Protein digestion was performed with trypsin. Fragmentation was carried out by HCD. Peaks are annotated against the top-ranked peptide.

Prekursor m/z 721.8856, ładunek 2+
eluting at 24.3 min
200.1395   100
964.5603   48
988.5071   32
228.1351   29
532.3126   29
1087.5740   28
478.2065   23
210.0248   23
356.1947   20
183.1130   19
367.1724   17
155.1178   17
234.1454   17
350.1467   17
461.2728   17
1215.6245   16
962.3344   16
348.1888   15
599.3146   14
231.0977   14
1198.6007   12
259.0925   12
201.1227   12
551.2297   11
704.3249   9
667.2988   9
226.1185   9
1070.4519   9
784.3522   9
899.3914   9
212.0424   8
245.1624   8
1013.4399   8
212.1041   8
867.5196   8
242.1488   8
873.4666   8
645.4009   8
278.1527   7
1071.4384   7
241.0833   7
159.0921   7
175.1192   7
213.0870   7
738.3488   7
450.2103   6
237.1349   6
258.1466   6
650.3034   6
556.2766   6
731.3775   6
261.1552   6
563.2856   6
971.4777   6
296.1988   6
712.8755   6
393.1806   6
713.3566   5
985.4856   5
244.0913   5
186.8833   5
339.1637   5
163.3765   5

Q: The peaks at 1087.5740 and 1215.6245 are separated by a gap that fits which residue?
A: Observed difference: 128.0505. Matching residue: glutamine (Q). Residue mass: 128.0586.

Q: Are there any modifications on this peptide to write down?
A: None.

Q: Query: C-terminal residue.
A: K = lysine.

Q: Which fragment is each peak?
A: 200.1395 -> a2; 988.5071 -> y9; 228.1351 -> b2; 532.3126 -> y5; 1087.5740 -> y10; 356.1947 -> b3; 234.1454 -> y2; 461.2728 -> y4; 1215.6245 -> y11; 348.1888 -> y3; 599.3146 -> y11-H2O^2; 1198.6007 -> y11-NH3; 667.2988 -> b6-NH3; 242.1488 -> int(IQ); 873.4666 -> y8; 645.4009 -> y6; 971.4777 -> y9-NH3; 712.8755 -> prec-H2O^2; 339.1637 -> b3-NH3

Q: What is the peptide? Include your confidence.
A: NIQVDNNIALNSK - very high

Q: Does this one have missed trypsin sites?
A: Missed sites: 0.

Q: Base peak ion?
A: m/z 200.1395, ion a2, the first 2 residues (NI), charge 1+, minus CO.